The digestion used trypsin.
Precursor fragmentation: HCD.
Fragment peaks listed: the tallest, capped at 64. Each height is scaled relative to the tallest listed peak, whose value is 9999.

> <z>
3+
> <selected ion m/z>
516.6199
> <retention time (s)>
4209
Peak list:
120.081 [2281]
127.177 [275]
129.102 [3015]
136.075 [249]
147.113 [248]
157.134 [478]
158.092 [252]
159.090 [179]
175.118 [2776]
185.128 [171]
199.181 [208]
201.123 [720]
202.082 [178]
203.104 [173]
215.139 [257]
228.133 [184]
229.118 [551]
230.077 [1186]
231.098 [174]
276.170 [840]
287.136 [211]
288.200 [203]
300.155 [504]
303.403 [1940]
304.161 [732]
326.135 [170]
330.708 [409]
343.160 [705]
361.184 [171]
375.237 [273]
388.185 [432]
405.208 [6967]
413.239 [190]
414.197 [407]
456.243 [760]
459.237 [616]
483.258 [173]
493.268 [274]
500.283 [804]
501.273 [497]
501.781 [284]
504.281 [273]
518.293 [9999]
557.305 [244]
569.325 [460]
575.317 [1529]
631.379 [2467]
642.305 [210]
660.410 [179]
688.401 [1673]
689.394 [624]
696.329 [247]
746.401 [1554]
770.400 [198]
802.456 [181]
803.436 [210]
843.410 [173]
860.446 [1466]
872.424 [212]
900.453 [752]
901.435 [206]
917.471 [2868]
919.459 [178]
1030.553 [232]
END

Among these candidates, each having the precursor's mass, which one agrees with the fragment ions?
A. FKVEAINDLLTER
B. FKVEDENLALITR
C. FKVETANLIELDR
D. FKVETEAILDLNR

Answer: A

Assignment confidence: 0.98
Labelled peaks: [(120.081, "F immonium"), (157.134, "internal AI-CO"), (158.092, "y1-NH3"), (175.118, "y1"), (185.128, "internal AI"), (201.123, "internal VE-CO"), (202.082, "internal ND-CO"), (203.104, "internal TE-CO"), (215.139, "internal LT"), (228.133, "internal IN"), (229.118, "internal VE"), (230.077, "internal ND"), (231.098, "internal TE"), (276.170, "b2"), (287.136, "y2-NH3"), (300.155, "internal VEA"), (304.161, "y2"), (343.160, "internal IND"), (375.237, "b3"), (388.185, "y3-NH3"), (405.208, "y3"), (413.239, "internal VEAI"), (414.197, "internal AIND"), (456.243, "internal INDL"), (459.237, "b8++"), (500.283, "y4-H2O"), (504.281, "b4"), (518.293, "y4"), (557.305, "b5-H2O"), (575.317, "b5"), (631.379, "y5"), (660.410, "a6"), (688.401, "b6"), (746.401, "y6"), (860.446, "y7"), (917.471, "b8"), (1030.553, "b9")]